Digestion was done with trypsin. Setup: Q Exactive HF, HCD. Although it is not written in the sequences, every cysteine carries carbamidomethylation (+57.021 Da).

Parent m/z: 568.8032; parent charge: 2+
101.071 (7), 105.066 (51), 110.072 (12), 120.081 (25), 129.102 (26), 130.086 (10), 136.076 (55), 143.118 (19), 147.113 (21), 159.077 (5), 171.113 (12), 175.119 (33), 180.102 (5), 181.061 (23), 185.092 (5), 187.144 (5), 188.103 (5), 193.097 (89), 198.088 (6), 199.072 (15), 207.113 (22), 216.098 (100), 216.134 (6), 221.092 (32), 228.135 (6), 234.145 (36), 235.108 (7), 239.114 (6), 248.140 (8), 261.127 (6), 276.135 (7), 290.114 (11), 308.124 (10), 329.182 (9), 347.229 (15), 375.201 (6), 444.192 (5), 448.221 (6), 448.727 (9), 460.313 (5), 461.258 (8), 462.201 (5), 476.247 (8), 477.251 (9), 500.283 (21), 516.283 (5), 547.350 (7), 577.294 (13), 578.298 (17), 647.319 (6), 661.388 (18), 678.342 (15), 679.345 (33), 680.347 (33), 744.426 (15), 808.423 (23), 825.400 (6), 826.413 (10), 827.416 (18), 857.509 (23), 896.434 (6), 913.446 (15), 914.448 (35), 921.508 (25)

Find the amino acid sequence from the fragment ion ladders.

The neutral mass calculated from the precursor m/z 568.8032 and charge 2+ is 1135.592 Da.

y ladder (C-terminus first), start = water + proton (19.018):
y1 147.113: +128.095 = K
y2 234.145: +87.032 = S
y3 347.229: +113.084 = L/I
y4 460.313: +113.084 = L/I
y5 547.350: +87.037 = S
y6 661.388: +114.038 = N
y7 808.423: +147.035 = M(+15.99)
y8 921.508: +113.085 = L/I
Beyond the last y ion, up to the whole peptide (MH+): 215.09 = possibly N + T, or Q + S

b ions: N-terminus first, starting mass one proton (1.007):
b2 216.098: +215.091 = possibly N + T, or Q + S
b3 329.182: +113.084 = L/I

The steps fix {215.091}LM[+15.9949]NSLLSK, where a mass stands for residues that they leave open. L = Leu or Ile.

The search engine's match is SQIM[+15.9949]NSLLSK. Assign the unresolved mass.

Gap 215.091 -> SQ (215.091)
Peptide mass: 1135.591 Da (calculated).

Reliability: 0.99
Assignments: y1 147.113, y2 234.145, y3 347.229, y4 460.313, y5 547.350, y6 661.388, y7 808.423, y8 921.508, y8++ 461.258, b2 216.098, b3 329.182, y1-H2O 129.102, y1-NH3 130.086, y2-H2O 216.134, y7-CH4SO 744.426, y8-CH4SO 857.509, y9-H2O++ 516.283, b2-H2O 198.088, b2-NH3 199.072, a2 188.103, int. IM[+15.9949]NS 462.201, imm(Q) 101.071